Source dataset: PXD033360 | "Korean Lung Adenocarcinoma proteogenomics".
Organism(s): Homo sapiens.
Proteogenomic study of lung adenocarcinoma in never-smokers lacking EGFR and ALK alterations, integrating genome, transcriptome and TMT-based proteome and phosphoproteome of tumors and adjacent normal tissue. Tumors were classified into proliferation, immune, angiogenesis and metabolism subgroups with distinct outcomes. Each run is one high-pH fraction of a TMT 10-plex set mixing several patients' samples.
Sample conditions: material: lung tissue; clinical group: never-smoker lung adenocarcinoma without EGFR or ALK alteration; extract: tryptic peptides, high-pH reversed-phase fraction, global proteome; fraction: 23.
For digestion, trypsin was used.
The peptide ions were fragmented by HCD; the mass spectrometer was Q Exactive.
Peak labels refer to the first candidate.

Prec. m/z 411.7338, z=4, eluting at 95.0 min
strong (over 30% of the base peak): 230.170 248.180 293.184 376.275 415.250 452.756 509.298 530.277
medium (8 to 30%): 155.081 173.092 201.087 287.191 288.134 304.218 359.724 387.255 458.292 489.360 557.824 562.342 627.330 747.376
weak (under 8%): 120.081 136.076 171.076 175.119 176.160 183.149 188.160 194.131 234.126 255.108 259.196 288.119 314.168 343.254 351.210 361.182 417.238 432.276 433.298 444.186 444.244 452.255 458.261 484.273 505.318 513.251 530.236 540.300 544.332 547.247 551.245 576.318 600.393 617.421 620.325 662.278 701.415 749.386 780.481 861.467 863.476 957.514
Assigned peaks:
m/z 376.275: y1
m/z 505.318: y2
m/z 562.342: y3
m/z 359.724: y4^2+
m/z 417.238: y5^2+
m/z 452.756: y6^2+
m/z 509.298: y7^2+
m/z 557.824: y8^2+
m/z 287.191: b1
m/z 415.250: b2
m/z 530.277: b3
m/z 627.330: b4
m/z 544.332: y3-18
m/z 701.415: y4-17
m/z 351.210: y4-17^2+
m/z 444.244: y6-17^2+
m/z 513.251: b3-17
m/z 259.196: a1
m/z 387.255: a2
m/z 230.170: cleaved tag
Likeliest peptide: (+229.16)-GQDPLADRGEK(+229.16)
Conf.: very high
Other possibilities: none close
Modified residues: a TMT 6/10/11-plex tag on the N-terminus and a TMT 6/10/11-plex tag on K11 | Molecular formula: C64[13C]8H120N18[15N]2O23 | Calculated mass: 1642.9044 Da | Error: +1.0 ppm | Cleavages seen: 10 of 10 | Protein match: Major vault protein (MVP, Q14764) | Position in protein: 430-440 | Neutral mass: 1642.906 Da